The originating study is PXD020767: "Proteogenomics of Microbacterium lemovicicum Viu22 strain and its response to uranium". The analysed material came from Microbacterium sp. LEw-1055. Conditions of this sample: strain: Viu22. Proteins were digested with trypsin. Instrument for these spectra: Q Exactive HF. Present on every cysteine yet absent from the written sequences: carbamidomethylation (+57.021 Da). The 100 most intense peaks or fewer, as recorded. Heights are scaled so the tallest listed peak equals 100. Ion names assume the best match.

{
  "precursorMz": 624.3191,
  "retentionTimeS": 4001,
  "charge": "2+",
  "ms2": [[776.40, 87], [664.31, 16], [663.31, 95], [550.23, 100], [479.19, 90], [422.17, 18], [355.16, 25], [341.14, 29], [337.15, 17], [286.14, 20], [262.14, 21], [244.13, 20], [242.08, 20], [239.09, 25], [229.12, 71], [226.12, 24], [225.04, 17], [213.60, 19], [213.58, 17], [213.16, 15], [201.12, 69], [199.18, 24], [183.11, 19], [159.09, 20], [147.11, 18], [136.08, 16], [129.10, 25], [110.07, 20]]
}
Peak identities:
- 147.11: y1
- 262.14: y2
- 422.17: y3
- 479.19: y4
- 550.23: y5
- 663.31: y6
- 776.40: y7
- 229.12: b2
- 286.14: b3
- 129.10: y1-H2O
- 244.13: y2-H2O
- 355.16: b4-H2O
- 201.12: a2
- 213.16: internal VL
- 664.31: y6 13C
Candidates, best first:
  LDGSVLLAGCDK (confidence 99%)
Elemental formula: C52H90N14O19S
Monoisotopic mass: 1246.6227 Da
Precursor mass error: +0.7 ppm
Share of listed intensity explained: 72%
Bond coverage: 9 of 11
Observed mass: 1246.624 Da
Residues the ladder does not order: L1-D2, S4-V5